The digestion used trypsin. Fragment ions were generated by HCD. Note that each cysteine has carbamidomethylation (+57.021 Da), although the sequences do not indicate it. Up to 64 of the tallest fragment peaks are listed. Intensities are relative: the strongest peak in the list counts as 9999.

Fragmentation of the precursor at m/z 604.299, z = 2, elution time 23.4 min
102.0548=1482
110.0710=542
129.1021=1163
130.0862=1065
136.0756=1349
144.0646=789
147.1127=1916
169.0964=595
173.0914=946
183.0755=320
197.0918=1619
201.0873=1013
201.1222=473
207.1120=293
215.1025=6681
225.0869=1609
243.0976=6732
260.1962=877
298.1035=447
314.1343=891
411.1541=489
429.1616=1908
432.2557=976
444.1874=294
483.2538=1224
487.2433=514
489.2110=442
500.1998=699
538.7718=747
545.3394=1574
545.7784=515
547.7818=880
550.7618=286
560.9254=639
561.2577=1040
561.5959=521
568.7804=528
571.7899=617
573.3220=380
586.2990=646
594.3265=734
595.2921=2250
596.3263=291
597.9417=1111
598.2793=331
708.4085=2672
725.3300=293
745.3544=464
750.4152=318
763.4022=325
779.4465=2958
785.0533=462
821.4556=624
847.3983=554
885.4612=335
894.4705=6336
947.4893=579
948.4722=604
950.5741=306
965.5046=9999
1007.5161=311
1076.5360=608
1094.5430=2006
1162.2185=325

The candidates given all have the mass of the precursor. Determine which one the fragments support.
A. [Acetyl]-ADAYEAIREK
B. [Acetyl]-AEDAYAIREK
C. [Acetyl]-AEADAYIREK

C, peptide [Acetyl]-AEADAYIREK.

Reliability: 99%
Explained peaks:
147.1127 → y1
432.2557 → y3
545.3394 → y4
708.4085 → y5
779.4465 → y6
894.4705 → y7
965.5046 → y8
483.2538 → y8++
1094.5430 → y9
547.7818 → y9++
243.0976 → b2
314.1343 → b3
429.1616 → b4
500.1998 → b5
129.1021 → y1-H2O
130.0862 → y1-NH3
947.4893 → y8-H2O
948.4722 → y8-NH3
1076.5360 → y9-H2O
538.7718 → y9-H2O++
225.0869 → b2-H2O
411.1541 → b4-H2O
215.1025 → a2
595.2921 → prec-H2O++
173.0914 → internal EA-CO
183.0755 → internal EA-H2O
201.0873 → internal EA
102.0548 → E immonium
136.0756 → Y immonium